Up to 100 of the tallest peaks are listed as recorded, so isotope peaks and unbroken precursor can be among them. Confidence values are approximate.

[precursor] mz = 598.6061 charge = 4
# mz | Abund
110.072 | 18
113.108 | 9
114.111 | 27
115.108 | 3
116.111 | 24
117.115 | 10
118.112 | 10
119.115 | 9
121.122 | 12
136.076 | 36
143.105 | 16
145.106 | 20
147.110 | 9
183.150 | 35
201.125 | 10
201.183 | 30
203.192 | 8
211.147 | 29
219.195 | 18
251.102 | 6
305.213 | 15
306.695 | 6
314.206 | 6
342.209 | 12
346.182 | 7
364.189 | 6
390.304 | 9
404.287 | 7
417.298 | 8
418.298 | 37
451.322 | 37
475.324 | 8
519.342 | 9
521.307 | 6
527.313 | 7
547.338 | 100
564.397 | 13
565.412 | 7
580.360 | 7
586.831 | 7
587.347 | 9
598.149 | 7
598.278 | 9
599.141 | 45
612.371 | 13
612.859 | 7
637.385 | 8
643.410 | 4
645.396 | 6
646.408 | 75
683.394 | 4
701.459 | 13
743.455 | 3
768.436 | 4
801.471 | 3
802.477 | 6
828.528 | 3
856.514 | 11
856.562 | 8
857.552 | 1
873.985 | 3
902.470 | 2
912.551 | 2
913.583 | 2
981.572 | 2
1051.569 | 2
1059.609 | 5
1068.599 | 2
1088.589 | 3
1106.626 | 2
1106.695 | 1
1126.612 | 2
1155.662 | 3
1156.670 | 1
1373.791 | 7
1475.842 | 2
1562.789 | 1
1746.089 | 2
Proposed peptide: (itraq8)-IEVPLYSLLEQTHLK(itraq8), 99%
Modified residues: an iTRAQ 8-plex tag on the N-terminus and an iTRAQ 8-plex tag on K15
Elemental formula: C97[13C]14H183N25[15N]2O30
Share of listed intensity explained: 55%
Bond coverage: 10 of 14
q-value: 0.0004
Protein: Heat shock protein 105 kDa (HSPH1, Q92598)
Taxon: Homo sapiens
Observed mass: 2390.395 Da
Residues whose order the peaks leave open: Y6-S7, E10-T12
Assigned peaks: {"451.32": "y1+", "564.40": "y2+", "701.46": "y3+", "1059.61": "y6+", "768.44": "y10++", "418.30": "b1+", "547.34": "b2+", "646.41": "b3+", "743.46": "b4+", "1106.63": "b7+", "912.55": "y5-H2O+", "521.31": "y6-H2O++", "1155.66": "y7-NH3+", "390.30": "a1+", "519.34": "a2+", "251.10": "internal YS", "314.21": "internal SLL", "364.19": "internal LYS", "110.07": "imm. H", "136.08": "imm. Y", "305.21": "intact tag", "113.11": "tag reporter", "114.11": "tag reporter", "115.11": "tag reporter", "116.11": "tag reporter", "117.12": "tag reporter", "118.11": "tag reporter", "119.12": "tag reporter", "121.12": "tag reporter", "1156.67": "y7-NH3+ M+1"}

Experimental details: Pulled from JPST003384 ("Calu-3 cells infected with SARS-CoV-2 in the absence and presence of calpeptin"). Organism(s): Homo sapiens. Sample details: strain: Calu-3; material: cells. Protease used: trypsin. Data acquired on TripleTOF 5600.